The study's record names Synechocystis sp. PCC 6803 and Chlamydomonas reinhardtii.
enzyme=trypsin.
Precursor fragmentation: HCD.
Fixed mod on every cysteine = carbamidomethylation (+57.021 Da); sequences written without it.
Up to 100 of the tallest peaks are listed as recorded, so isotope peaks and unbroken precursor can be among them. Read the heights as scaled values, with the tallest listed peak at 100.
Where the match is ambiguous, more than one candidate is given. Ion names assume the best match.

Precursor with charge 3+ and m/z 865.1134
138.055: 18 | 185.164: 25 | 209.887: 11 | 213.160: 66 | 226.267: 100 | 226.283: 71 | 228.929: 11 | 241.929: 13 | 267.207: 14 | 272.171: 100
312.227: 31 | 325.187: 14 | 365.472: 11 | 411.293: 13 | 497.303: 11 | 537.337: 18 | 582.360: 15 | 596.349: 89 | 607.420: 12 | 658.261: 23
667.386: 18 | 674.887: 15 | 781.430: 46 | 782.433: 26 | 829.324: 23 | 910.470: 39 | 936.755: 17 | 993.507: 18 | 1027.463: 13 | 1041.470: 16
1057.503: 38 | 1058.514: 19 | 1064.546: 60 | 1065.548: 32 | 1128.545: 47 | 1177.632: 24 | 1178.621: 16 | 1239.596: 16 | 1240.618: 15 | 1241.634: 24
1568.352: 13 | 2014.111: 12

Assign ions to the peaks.
ion	m/z
a2+	185.164
b2+	213.160
y2+	272.171
b3+	312.227
PNI internal	325.187
b4+	411.293
b6+	582.360
y5+	596.349
PCNTNA internal	658.261
y6+	667.386
y7+	781.430
y7+ isotope	782.433
y8+	910.470
y9-CH4SO+	993.507
y9+	1057.503
y9+ isotope	1058.514
y10-CH4SO+	1064.546
y10-CH4SO+ isotope	1065.548
y10+	1128.545
y11-CH4SO+	1177.632
b12+	1239.596
y11+	1241.634

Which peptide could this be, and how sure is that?
VLVVGNPCNTNALIAM(+15.99)ENAPNIPR, probability 99%